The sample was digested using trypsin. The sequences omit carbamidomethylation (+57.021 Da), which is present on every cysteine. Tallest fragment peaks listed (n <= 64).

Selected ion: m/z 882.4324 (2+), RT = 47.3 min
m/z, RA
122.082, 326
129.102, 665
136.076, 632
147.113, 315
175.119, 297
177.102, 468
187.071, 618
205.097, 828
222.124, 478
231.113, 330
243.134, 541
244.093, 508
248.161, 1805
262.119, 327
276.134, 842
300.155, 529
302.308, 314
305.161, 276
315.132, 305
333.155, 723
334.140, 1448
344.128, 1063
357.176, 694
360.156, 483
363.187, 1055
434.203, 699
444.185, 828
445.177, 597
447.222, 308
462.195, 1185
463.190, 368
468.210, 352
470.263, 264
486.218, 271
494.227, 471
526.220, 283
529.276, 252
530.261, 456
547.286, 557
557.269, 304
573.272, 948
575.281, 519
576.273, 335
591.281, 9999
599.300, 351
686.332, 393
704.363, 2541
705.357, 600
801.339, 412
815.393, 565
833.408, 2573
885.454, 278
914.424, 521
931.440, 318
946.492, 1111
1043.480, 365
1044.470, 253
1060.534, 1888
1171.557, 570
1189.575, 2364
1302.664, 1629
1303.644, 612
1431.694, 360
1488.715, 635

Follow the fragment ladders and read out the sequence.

With a charge of 2+, the precursor at m/z 882.4324 amounts to 1762.850 Da as a neutral molecule.

Series: y; read from: C-terminus; start: water plus a proton (19.018):
y1 147.113: +128.095 = K
y2 248.161: +101.048 = T
y3 363.187: +115.026 = D
y4 494.227: +131.040 = M
y5 591.281: +97.054 = P
y6 704.363: +113.082 = L/I
y7 833.408: +129.045 = E
y8 946.492: +113.084 = L/I
y9 1060.534: +114.042 = N
y10 1189.575: +129.041 = E
y11 1302.664: +113.089 = L/I
y12 1431.694: +129.030 = E
y13 1488.715: +57.021 = G
MH+ minus the last y ion: 275.14 = perhaps F + Q, or K + M(+15.99) (order unknown)

The b-ion series, read from the N-terminus, with a start of 1.007 (one proton):
b ion 276.134: +275.127 = perhaps F + Q, or K + M(+15.99) (order unknown)
b ion 333.155: +57.021 = G
b ion 462.195: +129.040 = E
b ion 575.281: +113.086 = L/I

Reading, N- to C-terminus: <275.127>GELENLELPMDTK (unresolved stretches are given as masses). Leu and Ile weigh the same, so both are written L.

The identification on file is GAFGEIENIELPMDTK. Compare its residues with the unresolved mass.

Gap 275.127 -> GAF (275.127)
Calculated mass 1762.845 Da; observed 1762.850 Da.

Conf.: 0.99
Ions assigned: y_5 591.28 | y_7 833.41 | y_6 704.36 | y_10 1189.58 | y_9 1060.53 | y_2 248.16 | y_11 1302.66 | internal FGE 334.14 | b_5 462.20 | y_8 946.49 | internal PMD 344.13 | y_3 363.19 | y_5-H2O 573.27 | b_3 276.13 | internal FG 205.10 | b_5-H2O 444.19 | b_4 333.16 | a_5 434.20 | internal IEN 357.18 | y_1-H2O 129.10 | y_13 1488.72 | internal GE 187.07 | internal PMDT 445.18 | y_10-H2O 1171.56 | y_7-H2O 815.39 | a_6 547.29 | internal EI 243.13 | internal GEI 300.16 | b_9-NH3 914.42 | b_6 575.28 | internal EN 244.09 | y_4 494.23 | internal FG-CO 177.10 | b_8-NH3 801.34 | y_12 1431.69 | y_1 147.11 | internal FGEI 447.22 | b_6-H2O 557.27 | a_4 305.16 | internal EIEN 486.22 | internal IENI 470.26